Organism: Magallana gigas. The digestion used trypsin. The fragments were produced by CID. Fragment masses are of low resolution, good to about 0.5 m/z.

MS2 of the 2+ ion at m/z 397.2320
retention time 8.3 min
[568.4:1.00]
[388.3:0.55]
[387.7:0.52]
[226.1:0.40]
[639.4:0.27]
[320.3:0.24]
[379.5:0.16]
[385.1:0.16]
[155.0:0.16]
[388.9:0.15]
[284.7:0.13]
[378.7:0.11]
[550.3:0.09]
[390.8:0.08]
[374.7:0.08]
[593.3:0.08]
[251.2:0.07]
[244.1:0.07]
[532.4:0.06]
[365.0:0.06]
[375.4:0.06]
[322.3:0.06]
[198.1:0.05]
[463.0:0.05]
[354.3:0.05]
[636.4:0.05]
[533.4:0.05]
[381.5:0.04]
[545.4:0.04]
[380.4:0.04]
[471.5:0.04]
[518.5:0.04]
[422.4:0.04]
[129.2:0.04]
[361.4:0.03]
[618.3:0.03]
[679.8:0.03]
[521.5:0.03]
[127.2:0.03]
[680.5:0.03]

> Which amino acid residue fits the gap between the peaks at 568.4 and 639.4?
The distance between the peaks is 71.0, which fits the residue mass of alanine (A), 71.0.

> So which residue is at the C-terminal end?
K, lysine.

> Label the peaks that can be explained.
y5 at 568.4 | parent-H2O²⁺ at 388.3 | b3 at 226.1 | y6 at 639.4 | y6²⁺ at 320.3 | b2 at 155.0 | y5²⁺ at 284.7 | b6 at 550.3 | y2 at 244.1 | b6-H2O at 532.4 | a3 at 198.1 | b5 at 422.4 | y1-H2O at 129.2 | a2 at 127.2

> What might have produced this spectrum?
GPAPVQPK - 99%

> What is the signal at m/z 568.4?
Ion: y5. m/z: 568.4. Corresponds to the last 5 residues (PVQPK), charge 1+.

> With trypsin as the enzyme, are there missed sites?
Zero.

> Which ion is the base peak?
Peak m/z 568.4 -> y5: the last 5 residues (PVQPK), charge 1+.